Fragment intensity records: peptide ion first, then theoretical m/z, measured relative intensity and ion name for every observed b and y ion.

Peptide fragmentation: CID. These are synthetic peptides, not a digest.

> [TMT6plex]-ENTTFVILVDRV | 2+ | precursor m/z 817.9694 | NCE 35
274.187/310 = y2
359.213/241 = b1
389.214/69 = y3
473.256/172 = b2
488.283/103 = y4
531.321/34 = y9(2+)
574.303/207 = b3
601.367/172 = y5
638.867/103 = y11(2+)
675.351/344 = b4
714.451/276 = y6
759.430/999 = b11(2+)
822.419/344 = b5
921.488/861 = b6
960.588/207 = y8
1034.572/689 = b7
1061.635/207 = y9
1147.656/379 = b8
1162.683/172 = y10
1246.724/207 = b9
1276.726/413 = y11
1361.751/620 = b10

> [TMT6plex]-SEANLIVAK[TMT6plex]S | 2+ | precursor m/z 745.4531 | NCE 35
317.202/80 = b1
446.245/230 = b2
463.308/200 = y2
487.316/30 = y7(2+)
517.282/120 = b3
522.834/190 = y8(2+)
534.345/460 = y3
587.356/40 = y9(2+)
631.325/549 = b4
633.413/519 = y4
692.932/999 = b9(2+)
857.493/519 = b6
859.581/140 = y6
956.561/380 = b7
973.624/160 = y7
1027.599/180 = b8
1044.661/310 = y8
1173.704/90 = y9

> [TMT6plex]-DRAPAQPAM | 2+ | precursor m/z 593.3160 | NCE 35
221.095/50 = y2
318.148/290 = y3
345.197/100 = b1
370.716/70 = b5(2+)
421.221/140 = y8(2+)
434.746/440 = b6(2+)
446.207/60 = y4
483.272/420 = b7(2+)
501.298/120 = b2
517.244/40 = y5
518.790/999 = b8(2+)
572.335/300 = b3
614.297/50 = y6
685.334/40 = y7
740.425/120 = b5
841.435/140 = y8
868.484/729 = b6
1036.574/10 = b8

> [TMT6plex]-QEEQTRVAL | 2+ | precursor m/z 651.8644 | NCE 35
203.139/30 = y2
302.207/20 = y3
358.229/270 = b1
408.732/20 = y7(2+)
458.309/90 = y4
473.254/30 = y8(2+)
487.271/579 = b2
501.264/999 = b6(2+)
550.799/470 = b7(2+)
559.356/180 = y5
586.317/859 = b8(2+)
616.314/539 = b3
687.415/340 = y6
744.373/420 = b4
816.457/440 = y7
845.420/140 = b5
945.500/350 = y8
1001.521/10 = b6
1100.590/10 = b7

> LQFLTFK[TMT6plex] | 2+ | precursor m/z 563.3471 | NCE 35
242.150/360 = b2
376.276/500 = y1
389.218/390 = b3
442.776/80 = y5(2+)
502.302/360 = b4
506.805/50 = y6(2+)
523.344/799 = y2
603.350/270 = b5
624.392/999 = y3
737.476/380 = y4
750.419/210 = b6
884.544/829 = y5

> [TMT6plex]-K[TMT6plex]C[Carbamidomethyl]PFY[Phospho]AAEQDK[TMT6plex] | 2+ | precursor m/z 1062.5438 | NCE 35
376.276/909 = y1
491.303/100 = y2
587.428/929 = b1
617.808/50 = b5(2+)
619.361/350 = y3
640.792/20 = y8(2+)
688.846/20 = b7(2+)
689.318/20 = y9(2+)
747.459/569 = b2
748.404/280 = y4
753.367/50 = b8(2+)
769.333/20 = y10(2+)
817.396/70 = b9(2+)
819.441/190 = y5
844.512/20 = b3
874.910/400 = b10(2+)
890.478/320 = y6
991.580/310 = b4
1133.508/90 = y7
1234.610/180 = b5
1280.576/110 = y8
1305.647/110 = b6
1376.684/140 = b7
1377.629/859 = y9
1505.726/340 = b8
1537.660/340 = y10
1633.785/150 = b9
1748.812/999 = b10

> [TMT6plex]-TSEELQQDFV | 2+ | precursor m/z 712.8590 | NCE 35
265.155/115 = y2
380.182/77 = y3
508.240/307 = y4
547.292/154 = b3
636.299/269 = y5
676.335/307 = b4
749.383/77 = y6
789.419/692 = b5
878.425/77 = y7
917.478/999 = b6
1045.536/269 = b7
1160.563/653 = b8

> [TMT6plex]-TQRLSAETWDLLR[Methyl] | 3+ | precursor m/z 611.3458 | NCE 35
189.135/40 = y1
302.219/10 = y2
308.192/30 = b3(2+)
408.250/20 = b5(2+)
415.303/260 = y3
443.769/10 = b6(2+)
459.276/20 = b2
508.290/70 = b7(2+)
509.272/60 = y8(2+)
530.330/50 = y4
558.814/30 = b8(2+)
651.854/30 = b9(2+)
687.380/20 = y11(2+)
709.367/999 = b10(2+)
716.409/50 = y5
751.410/20 = y12(2+)
765.909/290 = b11(2+)
817.457/90 = y6
822.451/170 = b12(2+)
946.499/20 = y7
1017.536/20 = y8
1104.568/10 = y9
1217.652/10 = y10

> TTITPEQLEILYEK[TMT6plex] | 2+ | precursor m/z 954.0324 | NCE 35
316.187/10 = b3
376.276/360 = y1
417.234/100 = b4
505.318/350 = y2
568.842/30 = y7(2+)
632.871/50 = y8(2+)
668.382/909 = y3
697.392/10 = y9(2+)
745.919/999 = y10(2+)
771.388/30 = b7
781.466/599 = y4
796.443/709 = y11(2+)
852.985/180 = y12(2+)
884.472/90 = b8
894.550/340 = y5
903.509/30 = y13(2+)
1013.515/40 = b9
1023.592/440 = y6
1126.599/80 = b10
1136.676/190 = y7
1239.683/70 = b11
1264.735/80 = y8
1393.778/30 = y9
1402.746/30 = b12
1490.830/679 = y10
1531.789/70 = b13
1591.878/70 = y11

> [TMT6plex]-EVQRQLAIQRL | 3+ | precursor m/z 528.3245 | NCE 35
359.213/182 = b1
371.724/636 = b4(2+)
416.262/182 = y3
435.753/182 = b5(2+)
458.281/182 = b2
492.295/272 = b6(2+)
584.356/363 = b8(2+)
586.340/182 = b3
600.383/454 = y5
612.880/363 = y10(2+)
648.385/636 = b9(2+)
713.467/999 = y6
841.525/272 = y7

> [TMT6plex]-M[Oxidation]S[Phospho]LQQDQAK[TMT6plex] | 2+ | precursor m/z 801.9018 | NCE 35
345.703/30 = y4(2+)
376.276/230 = y1
377.206/90 = b1
447.313/180 = y2
473.761/20 = y6(2+)
544.204/60 = b2
575.371/999 = y3
613.803/30 = y8(2+)
657.288/20 = b3
690.398/190 = y4
785.347/160 = b4
818.457/170 = y5
913.405/80 = b5
946.516/300 = y6
1028.432/470 = b6
1059.600/460 = y7
1156.491/60 = b7
1226.598/60 = y8
1227.528/130 = b8

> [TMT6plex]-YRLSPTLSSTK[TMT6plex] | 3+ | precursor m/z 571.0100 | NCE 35
275.171/92 = b2(2+)
331.713/26 = b3(2+)
375.229/197 = b4(2+)
376.276/394 = y1
393.234/39 = b1
423.755/26 = b5(2+)
433.263/53 = y6(2+)
474.279/421 = b6(2+)
477.323/579 = y2
481.790/53 = y7(2+)
525.306/26 = y8(2+)
530.821/670 = b7(2+)
549.335/158 = b2
564.355/526 = y3
574.337/39 = b8(2+)
617.853/368 = b9(2+)
651.387/999 = y4
659.898/145 = y10(2+)
662.419/13 = b3
668.377/118 = b10(2+)
749.451/39 = b4
764.472/210 = y5
865.519/39 = y6
947.551/131 = b6
962.572/118 = y7
1049.604/26 = y8
1060.635/66 = b7
1147.667/13 = b8
1234.699/13 = b9

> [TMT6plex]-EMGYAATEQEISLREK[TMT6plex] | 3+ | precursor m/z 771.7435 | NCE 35
331.213/128 = y3(2+)
359.213/298 = b1
376.276/276 = y1
387.755/64 = y4(2+)
431.271/42 = y5(2+)
487.813/701 = y6(2+)
490.253/170 = b2
505.318/276 = y2
547.275/191 = b3
552.335/64 = y7(2+)
616.364/638 = y8(2+)
661.419/128 = y3
680.885/106 = y9(2+)
710.338/404 = b4
731.409/213 = y10(2+)
781.375/340 = b5
802.446/340 = y12(2+)
852.412/383 = b6
861.536/191 = y5
883.978/106 = y13(2+)
904.956/213 = b14(2+)
912.489/574 = y14(2+)
953.460/170 = b7
969.477/340 = b15(2+)
974.620/128 = y6
978.009/999 = y15(2+)
1082.503/340 = b8
1103.662/85 = y7
1210.561/64 = b9
1231.721/85 = y8
1339.604/191 = b10
1360.763/42 = y9
1452.688/42 = b11
1461.811/42 = y10
1532.848/42 = y11
1603.885/21 = y12

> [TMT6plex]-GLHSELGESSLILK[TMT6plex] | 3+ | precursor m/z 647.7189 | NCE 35
287.192/20 = b1
376.276/689 = y1
377.208/120 = b5(2+)
400.276/30 = b2
401.784/20 = y5(2+)
433.750/60 = b6(2+)
462.261/30 = b7(2+)
489.360/809 = y2
509.821/10 = y7(2+)
526.782/140 = b8(2+)
537.335/30 = b3
538.332/20 = y8(2+)
570.298/180 = b9(2+)
594.874/20 = y9(2+)
602.444/539 = y3
613.814/270 = b10(2+)
624.367/20 = b4
659.395/30 = y10(2+)
670.356/569 = b11(2+)
702.911/40 = y11(2+)
715.528/120 = y4
726.898/999 = b12(2+)
753.409/20 = b5
771.440/10 = y12(2+)
783.440/609 = b13(2+)
802.560/60 = y5
866.493/10 = b6
889.592/50 = y6
1052.557/10 = b8
1075.656/10 = y8
1139.589/20 = b9